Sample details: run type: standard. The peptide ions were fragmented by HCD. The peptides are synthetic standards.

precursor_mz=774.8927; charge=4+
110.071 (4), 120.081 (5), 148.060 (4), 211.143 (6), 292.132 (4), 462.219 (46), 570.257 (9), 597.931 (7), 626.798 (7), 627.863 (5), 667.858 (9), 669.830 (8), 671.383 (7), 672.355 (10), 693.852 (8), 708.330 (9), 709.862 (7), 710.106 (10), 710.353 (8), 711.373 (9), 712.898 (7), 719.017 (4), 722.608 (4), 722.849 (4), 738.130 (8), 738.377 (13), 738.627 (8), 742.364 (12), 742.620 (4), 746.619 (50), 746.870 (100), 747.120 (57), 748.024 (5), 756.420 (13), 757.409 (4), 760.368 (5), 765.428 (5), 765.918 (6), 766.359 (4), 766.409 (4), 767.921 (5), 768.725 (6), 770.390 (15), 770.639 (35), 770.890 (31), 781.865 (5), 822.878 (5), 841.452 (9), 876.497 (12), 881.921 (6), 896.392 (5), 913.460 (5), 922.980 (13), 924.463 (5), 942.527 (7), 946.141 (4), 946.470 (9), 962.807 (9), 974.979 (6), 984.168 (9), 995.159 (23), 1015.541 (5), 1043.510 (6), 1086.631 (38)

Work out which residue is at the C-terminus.
It is glutamate (E).

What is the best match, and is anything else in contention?
IPDTRVHC[Carbamidomethyl]C[Carbamidomethyl]LYFISPTGHSLRPLDLE (prob. 99%)

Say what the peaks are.
110.071: immonium H | 120.081: immonium F | 148.060: y1 | 211.143: b2 | 570.257: b9^2 | 626.798: b10^2 | 667.858: y12^2 | 708.330: b11^2 | 711.373: y13^2 | 719.017: b18^3 | 746.619: y25^4 | 746.870: y25^4 M+1 | 747.120: y25^4 M+2 | 748.024: b19^3 | 767.921: y14^2 | 770.390: p-H2O^4 | 770.639: p-NH3^4 | 770.890: p-NH3^4 M+1 | 781.865: b12^2 | 841.452: y15^2 | 881.921: b14^2 | 922.980: y16^2 | 924.463: y23^3 | 942.527: y8 | 946.141: b24^3 | 946.470: b24^3 M+1 | 962.807: y24^3 | 995.159: y25^3